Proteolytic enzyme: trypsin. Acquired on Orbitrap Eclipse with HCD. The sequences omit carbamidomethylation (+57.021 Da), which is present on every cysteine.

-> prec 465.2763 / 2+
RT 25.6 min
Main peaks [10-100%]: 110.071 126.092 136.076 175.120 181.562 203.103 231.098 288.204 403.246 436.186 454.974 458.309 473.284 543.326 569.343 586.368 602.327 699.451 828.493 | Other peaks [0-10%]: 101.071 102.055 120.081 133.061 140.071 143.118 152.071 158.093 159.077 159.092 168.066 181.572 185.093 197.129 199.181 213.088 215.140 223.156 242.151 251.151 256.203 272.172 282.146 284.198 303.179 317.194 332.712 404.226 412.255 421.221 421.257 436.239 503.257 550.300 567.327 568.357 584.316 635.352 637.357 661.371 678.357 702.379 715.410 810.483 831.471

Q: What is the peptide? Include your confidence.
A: TEIQK[Acetyl]IR
Estimated confidence: confident
Next best: -

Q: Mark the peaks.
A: 175.120 (y1) | 288.204 (y2) | 458.309 (y3) | 586.368 (y4) | 699.451 (y5) | 828.493 (y6) | 231.098 (b2) | 158.093 (y1-NH3) | 568.357 (y4-H2O) | 569.343 (y4-NH3) | 810.483 (y6-H2O) | 213.088 (b2-H2O) | 203.103 (a2) | 242.151 (internal IQ) | 256.203 (internal K[Acetyl]I-CO) | 284.198 (internal K[Acetyl]I) | 412.255 (internal IQK[Acetyl]) | 101.071 (Imm-Q) | 102.055 (Imm-E) | 126.092 (Imm-K(ac)-NH3) | 143.118 (Imm-K(ac))

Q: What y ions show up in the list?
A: y1, y2, y3, y4, y5 and y6.

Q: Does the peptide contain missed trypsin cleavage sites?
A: Missed sites: 0.